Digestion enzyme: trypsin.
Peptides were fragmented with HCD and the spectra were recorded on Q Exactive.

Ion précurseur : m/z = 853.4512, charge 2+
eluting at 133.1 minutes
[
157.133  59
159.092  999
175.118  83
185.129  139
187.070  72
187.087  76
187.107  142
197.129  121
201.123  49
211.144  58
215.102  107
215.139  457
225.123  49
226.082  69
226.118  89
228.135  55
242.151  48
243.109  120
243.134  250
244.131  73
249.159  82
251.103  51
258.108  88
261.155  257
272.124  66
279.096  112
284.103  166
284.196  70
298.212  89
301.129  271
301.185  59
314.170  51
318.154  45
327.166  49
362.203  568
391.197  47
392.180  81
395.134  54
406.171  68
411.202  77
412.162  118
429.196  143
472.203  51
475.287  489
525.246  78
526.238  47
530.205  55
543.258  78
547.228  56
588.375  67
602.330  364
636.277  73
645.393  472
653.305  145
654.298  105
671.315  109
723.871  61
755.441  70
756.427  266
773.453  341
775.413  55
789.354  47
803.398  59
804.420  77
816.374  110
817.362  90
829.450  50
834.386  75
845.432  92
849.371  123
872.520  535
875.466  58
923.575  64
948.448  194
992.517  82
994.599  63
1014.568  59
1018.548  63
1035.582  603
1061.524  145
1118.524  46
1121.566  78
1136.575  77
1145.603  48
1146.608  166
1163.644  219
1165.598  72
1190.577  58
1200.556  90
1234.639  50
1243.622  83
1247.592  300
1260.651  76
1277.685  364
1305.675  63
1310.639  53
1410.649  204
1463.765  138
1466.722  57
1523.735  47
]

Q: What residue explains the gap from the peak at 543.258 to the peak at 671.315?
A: The step is 128.057; glutamine (Q) has residue mass 128.059 and matches it.

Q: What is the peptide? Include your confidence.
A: EIWNQYVQGIITNK, probability 99%

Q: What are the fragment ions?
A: 159.092 [imm W], 215.139 [a2], 225.123 [b2-H2O], 228.135 [int VQ], 243.109 [int NQ], 243.134 [b2], 244.131 [y2-NH3], 261.155 [y2], 284.196 [int GII], 301.129 [int WN], 362.203 [y3], 391.197 [int QYV], 406.171 [int NQY], 411.202 [b3-H2O], 475.287 [y4], 525.246 [b4-H2O], 543.258 [b4], 588.375 [y5], 645.393 [y6], 653.305 [b5-H2O], 671.315 [b5], 723.871 [y12-NH3^2], 755.441 [y7-H2O], 756.427 [y7-NH3], 773.453 [y7], 816.374 [b6-H2O], 872.520 [y8], 1018.548 [y9-NH3], 1035.582 [y9], 1118.524 [b9], 1146.608 [y10-NH3], 1163.644 [y10], 1260.651 [y11-NH3], 1277.685 [y11], 1463.765 [y12]